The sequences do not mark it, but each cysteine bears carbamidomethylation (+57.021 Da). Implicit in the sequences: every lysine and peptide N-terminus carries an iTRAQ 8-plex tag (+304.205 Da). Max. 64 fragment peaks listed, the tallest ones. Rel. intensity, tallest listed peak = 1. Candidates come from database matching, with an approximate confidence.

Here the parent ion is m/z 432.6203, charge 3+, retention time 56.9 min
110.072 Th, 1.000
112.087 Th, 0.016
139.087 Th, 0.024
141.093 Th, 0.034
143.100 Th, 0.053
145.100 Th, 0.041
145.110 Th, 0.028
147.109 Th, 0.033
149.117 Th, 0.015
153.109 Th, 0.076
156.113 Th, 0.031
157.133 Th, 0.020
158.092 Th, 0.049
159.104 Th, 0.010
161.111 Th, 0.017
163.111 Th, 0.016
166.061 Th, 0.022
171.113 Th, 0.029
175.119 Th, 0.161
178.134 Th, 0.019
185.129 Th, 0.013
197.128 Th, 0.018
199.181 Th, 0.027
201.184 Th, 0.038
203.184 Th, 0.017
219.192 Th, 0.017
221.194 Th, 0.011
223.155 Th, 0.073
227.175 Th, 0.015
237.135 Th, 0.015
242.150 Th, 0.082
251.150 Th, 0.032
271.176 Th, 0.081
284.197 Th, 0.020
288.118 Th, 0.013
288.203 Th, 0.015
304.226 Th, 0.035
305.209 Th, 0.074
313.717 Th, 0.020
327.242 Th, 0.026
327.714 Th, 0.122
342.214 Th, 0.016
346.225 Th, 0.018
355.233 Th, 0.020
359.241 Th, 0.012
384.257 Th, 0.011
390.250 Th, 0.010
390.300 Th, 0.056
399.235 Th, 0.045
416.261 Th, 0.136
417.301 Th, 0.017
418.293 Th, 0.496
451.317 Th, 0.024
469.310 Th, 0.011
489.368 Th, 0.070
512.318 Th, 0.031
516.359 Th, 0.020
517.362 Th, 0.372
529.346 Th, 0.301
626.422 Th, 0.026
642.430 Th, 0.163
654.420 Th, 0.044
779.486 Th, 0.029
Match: LVHIIGALR
Certainty: high, 99%
Chemical formula: C53[13C]7H106N17[15N]O13
Precursor error: -0.1 ppm
Explained intensity: 83%
Protein's organism: Homo sapiens
Measured neutral mass: 1294.839 Da
Residues whose order the peaks leave open: none
Matched peaks: 175.119 is y1, 288.203 is y2, 359.241 is y3, 416.261 is y4, 529.346 is y5, 642.430 is y6, 779.486 is y7, 390.250 is y7++, 418.293 is b1, 517.362 is b2, 654.420 is b3, 327.714 is b3++, 384.257 is b4++, 469.310 is b6++, 158.092 is y1-NH3, 271.176 is y2-NH3, 342.214 is y3-NH3, 399.235 is y4-NH3, 512.318 is y5-NH3, 390.300 is a1, 489.368 is a2, 626.422 is a3, 157.133 is int AL-CO, 171.113 is int IG, 185.129 is int AL, 199.181 is int II-CO, 223.155 is int HI-CO, 227.175 is int II, 237.135 is int VH, 242.150 is int IGA, 251.150 is int HI, 284.197 is int IIG, 355.233 is int IIGA, 110.072 is immonium H, 112.087 is immonium R-NH3

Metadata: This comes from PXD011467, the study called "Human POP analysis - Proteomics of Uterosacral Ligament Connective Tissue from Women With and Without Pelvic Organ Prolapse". Biological source: Homo sapiens. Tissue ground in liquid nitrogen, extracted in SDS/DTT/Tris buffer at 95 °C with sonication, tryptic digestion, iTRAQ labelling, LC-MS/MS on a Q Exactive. Protein cleavage by trypsin. Instrument for these spectra: Q Exactive.